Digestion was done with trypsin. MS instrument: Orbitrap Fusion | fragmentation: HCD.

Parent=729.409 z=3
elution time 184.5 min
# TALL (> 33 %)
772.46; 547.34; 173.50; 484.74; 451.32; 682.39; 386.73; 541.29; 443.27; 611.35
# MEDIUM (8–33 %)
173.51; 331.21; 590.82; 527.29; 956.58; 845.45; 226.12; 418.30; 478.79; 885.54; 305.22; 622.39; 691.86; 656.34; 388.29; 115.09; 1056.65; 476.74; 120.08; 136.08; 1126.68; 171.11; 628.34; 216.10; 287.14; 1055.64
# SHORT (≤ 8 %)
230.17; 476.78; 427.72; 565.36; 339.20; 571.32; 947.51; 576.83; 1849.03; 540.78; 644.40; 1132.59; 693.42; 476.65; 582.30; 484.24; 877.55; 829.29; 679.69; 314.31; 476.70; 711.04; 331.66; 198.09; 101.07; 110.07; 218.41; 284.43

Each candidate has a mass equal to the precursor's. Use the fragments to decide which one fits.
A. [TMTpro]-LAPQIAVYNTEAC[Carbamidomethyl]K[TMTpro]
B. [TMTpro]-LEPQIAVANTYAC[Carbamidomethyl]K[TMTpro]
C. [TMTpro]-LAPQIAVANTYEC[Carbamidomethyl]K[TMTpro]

B

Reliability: 99%
Ion assignments: 772.46 [b4], 547.34 [b2], 451.32 [y1], 682.39 [y3], 611.35 [y2], 956.58 [b6], 845.45 [y4], 418.30 [b1], 885.54 [b5], 305.22 [whole tag], 136.08 [immonium Y], 1126.68 [b8], 287.14 [int(ANT)], 1055.64 [b7], 339.20 [int(PQI)], 644.40 [b3], 101.07 [immonium Q]
Further peaks fit a co-eluting peptide: [TMTpro]-EHGPENIVMAIAGNK[TMTpro] (3+), giving 565.36 [y2], 571.32 [b2], 622.39 [y3], 628.34 [b3], 693.42 [y4], 877.55 [y6]